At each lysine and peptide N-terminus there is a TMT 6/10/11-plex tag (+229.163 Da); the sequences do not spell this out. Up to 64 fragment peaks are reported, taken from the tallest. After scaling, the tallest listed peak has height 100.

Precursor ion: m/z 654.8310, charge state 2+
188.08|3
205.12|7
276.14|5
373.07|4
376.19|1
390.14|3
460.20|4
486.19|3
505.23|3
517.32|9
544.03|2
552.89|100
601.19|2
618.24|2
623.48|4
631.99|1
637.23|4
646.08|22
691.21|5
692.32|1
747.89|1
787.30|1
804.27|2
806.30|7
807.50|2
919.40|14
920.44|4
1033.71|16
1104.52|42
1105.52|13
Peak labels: 205.12 y1 | 276.14 y2 | 390.14 y3 | 618.24 y5 | 505.23 b2 | 691.21 b3 | 806.30 b4 | 919.40 b5 | 1104.52 b7 | 188.08 y1-NH3 | 373.07 y3-NH3 | 486.19 y4-NH3 | 601.19 y5-NH3 | 787.30 y6-NH3 | 646.08 precursor-H2O++ | 692.32 b3 isotope | 807.50 b4 isotope | 920.44 b5 isotope | 1105.52 b7 isotope
Leading candidate: FQWDLNAW
Conf.: firm
Calculated monoisotopic mass: 1307.6502 Da | Precursor error: -2.1 ppm | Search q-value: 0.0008 | Protein match: Transcription intermediary factor 1-beta (TRIM28, Q13263) | Observed mass: 1307.647 Da | Termini: one end was not made by the enzyme | Residues the ladder does not order: F1-Q2

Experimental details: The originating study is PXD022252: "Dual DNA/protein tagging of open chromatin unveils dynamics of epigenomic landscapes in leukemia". Material from Homo sapiens was analysed. Experimental condition: material: nuclear lysate; extract: streptavidin enrichment of biotin-tagged chromatin proteins. Proteins were cut into peptides with trypsin. Mass spectrometer: LTQ Orbitrap. Fragmentation method: CID. Expect fragment mass errors of up to 0.5 m/z.